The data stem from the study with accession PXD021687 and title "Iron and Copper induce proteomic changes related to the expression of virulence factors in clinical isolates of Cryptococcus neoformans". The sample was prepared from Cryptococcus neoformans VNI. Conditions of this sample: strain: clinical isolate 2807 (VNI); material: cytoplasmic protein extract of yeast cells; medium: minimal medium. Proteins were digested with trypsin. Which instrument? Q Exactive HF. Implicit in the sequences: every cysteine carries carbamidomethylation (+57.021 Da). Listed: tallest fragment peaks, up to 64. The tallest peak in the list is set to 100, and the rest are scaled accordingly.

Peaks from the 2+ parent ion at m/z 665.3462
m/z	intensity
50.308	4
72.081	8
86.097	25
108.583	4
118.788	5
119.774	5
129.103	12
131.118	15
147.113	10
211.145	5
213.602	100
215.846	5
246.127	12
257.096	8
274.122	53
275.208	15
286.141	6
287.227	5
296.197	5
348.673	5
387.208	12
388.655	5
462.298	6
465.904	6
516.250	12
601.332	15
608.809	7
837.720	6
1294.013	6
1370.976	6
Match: LCIEVNPNDKK
Chance of being right: 99%
Mods: only the fixed ones | Mass error: +1.5 ppm | Taxon: Cryptococcus neoformans | Measured neutral mass: 1328.678 Da | Residues the ladder does not order: V5-N6, P7-D9
Explained peaks:
50.308	4	unassigned
72.081	8	imm V
86.097	25	imm L/I
108.583	4	unassigned
118.788	5	unassigned
119.774	5	unassigned
129.103	12	y1-H2O
131.118	15	unassigned
147.113	10	y1
211.145	5	unassigned
213.602	100	unassigned
215.846	5	unassigned
246.127	12	a2
257.096	8	unassigned
274.122	53	b2
275.208	15	y2
286.141	6	unassigned
287.227	5	unassigned
296.197	5	unassigned
348.673	5	unassigned
387.208	12	b3
388.655	5	unassigned
462.298	6	unassigned
465.904	6	unassigned
516.250	12	b4
601.332	15	y5
608.809	7	y10++
837.720	6	unassigned
1294.013	6	unassigned
1370.976	6	unassigned